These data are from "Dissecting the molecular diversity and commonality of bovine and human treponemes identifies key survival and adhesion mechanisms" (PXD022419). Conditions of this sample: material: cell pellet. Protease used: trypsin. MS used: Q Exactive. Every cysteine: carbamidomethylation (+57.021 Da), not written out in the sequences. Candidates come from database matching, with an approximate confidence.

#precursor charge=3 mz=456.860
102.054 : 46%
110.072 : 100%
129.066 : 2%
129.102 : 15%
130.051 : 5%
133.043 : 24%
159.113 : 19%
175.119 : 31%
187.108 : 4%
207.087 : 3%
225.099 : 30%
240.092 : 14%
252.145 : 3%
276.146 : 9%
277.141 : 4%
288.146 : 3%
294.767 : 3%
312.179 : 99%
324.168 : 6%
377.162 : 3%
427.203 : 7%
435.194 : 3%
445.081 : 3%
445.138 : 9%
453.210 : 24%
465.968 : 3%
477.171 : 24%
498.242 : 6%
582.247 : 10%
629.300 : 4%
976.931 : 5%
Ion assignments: 175.12 y1, 312.18 y2, 427.20 y3, 498.24 y4, 225.10 b2, 324.17 b3, 453.21 b4, 582.25 b5, 207.09 b2-H2O, 435.19 b4-H2O, 159.11 internal SV-CO, 187.11 internal SV, 102.05 immonium E, 110.07 immonium H, 133.04 immonium C(cam)
Best match: HSVEEECADHR
Reliability: 99%
Molecular formula: C53H81N19O22S | Calculated monoisotopic mass: 1367.5524 Da | Intensity explained: 79% | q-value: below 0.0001 | Source protein: DNA 3'-5' helicase (HMPREF9195_02220, A0AA87TE10) | Measured neutral mass: 1367.558 Da